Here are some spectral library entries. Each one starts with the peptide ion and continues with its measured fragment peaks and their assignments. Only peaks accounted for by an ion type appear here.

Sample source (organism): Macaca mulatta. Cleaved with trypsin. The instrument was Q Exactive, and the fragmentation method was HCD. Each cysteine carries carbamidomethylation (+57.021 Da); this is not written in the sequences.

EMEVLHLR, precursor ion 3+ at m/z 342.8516
{102.0553, 404} a1
{104.0532, 349} M immonium
{110.0716, 492} H immonium
{175.1188, 447} y1
{185.1646, 676} int(VL-CO)
{201.1233, 636} int(EV-CO)
{213.1345, 1000} y3^2+
{213.1574, 114} int(VL)
{229.1182, 277} int(EV)
{233.0950, 156} a2
{243.0790, 125} b2-H2O
{251.1501, 167} int(LH)
{269.6761, 525} y4^2+
{288.2026, 722} y2
{319.2094, 248} y5^2+
{374.7262, 963} y6-H2O^2+
{383.7334, 159} y6^2+
{425.2613, 999} y3
{538.3458, 839} y4
{637.4098, 163} y5
Reliability: 99%